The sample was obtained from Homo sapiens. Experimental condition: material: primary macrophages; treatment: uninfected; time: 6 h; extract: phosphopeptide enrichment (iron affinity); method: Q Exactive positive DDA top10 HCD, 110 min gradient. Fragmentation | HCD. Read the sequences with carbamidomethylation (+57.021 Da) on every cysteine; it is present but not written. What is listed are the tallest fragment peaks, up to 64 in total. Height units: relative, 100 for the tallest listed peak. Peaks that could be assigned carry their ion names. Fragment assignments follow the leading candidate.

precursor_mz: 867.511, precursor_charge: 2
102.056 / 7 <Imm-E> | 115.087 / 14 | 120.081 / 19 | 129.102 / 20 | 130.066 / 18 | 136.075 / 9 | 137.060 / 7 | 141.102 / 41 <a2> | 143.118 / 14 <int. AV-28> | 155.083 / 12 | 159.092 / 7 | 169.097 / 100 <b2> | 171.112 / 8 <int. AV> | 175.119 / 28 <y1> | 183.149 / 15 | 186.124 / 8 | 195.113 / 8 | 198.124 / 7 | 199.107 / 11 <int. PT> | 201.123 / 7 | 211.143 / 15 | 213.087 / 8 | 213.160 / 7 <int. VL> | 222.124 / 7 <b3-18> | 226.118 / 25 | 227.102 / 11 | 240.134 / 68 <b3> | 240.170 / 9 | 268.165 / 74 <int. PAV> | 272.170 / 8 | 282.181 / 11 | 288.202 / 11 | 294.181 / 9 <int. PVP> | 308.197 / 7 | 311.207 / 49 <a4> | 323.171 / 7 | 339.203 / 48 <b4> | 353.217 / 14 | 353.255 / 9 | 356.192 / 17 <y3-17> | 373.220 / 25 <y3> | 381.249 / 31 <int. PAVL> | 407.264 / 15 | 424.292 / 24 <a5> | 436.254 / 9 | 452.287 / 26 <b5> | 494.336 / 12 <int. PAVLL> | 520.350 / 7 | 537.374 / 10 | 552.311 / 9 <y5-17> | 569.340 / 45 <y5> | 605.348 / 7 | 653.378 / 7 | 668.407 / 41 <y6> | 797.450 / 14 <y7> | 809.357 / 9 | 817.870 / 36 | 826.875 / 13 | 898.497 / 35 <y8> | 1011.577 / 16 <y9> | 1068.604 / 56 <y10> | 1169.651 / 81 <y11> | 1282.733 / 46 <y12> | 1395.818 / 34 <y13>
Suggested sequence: APAVLLTGLTEVPVPTR
Probability: 99%
Next best: none close
Mods: none
Calculated monoisotopic mass: 1733.0087 Da
Share of listed intensity explained: 71%
Protein match: Sodium bicarbonate cotransporter 3 (SLC4A7, Q9Y6M7)
Protein's organism: Homo sapiens
Neutral mass: 1733.007 Da